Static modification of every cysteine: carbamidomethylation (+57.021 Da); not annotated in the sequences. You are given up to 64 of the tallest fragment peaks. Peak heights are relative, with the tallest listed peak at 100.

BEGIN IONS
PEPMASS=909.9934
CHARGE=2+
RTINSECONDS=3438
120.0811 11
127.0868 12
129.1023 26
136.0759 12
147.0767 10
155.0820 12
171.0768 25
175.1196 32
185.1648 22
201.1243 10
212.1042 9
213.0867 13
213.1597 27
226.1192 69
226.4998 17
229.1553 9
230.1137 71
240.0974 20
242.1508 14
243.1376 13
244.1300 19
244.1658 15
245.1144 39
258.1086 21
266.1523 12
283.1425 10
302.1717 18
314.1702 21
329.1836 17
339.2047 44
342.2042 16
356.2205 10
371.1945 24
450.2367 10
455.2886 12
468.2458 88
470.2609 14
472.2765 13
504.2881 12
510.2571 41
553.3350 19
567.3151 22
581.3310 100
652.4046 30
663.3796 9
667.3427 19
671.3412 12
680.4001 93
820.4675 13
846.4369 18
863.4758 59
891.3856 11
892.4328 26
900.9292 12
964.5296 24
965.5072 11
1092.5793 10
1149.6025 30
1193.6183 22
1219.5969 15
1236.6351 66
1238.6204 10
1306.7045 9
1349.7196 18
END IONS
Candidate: VLEQLSGQTPVYSK[Carbamyl]AR
P(correct): 90%
Bonds covered: 10 of 15
Observed mass: 1817.972 Da
Ion assignments: 175.1196 y1 | 504.2881 y4 | 863.4758 y7 | 964.5296 y8 | 1092.5793 y9 | 1149.6025 y10 | 1236.6351 y11 | 1349.7196 y12 | 213.1597 b2 | 342.2042 b3 | 470.2609 b4 | 1219.5969 y11-NH3 | 185.1648 a2 | 329.1836 internal QLS | 371.1945 internal LEQ | 136.0759 imm. Y

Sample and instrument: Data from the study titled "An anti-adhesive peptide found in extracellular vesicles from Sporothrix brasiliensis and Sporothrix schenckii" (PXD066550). Organism: Sporothrix sp. The protease used was trypsin. Instrument used: Orbitrap Exploris 480. Fragmentation used: HCD.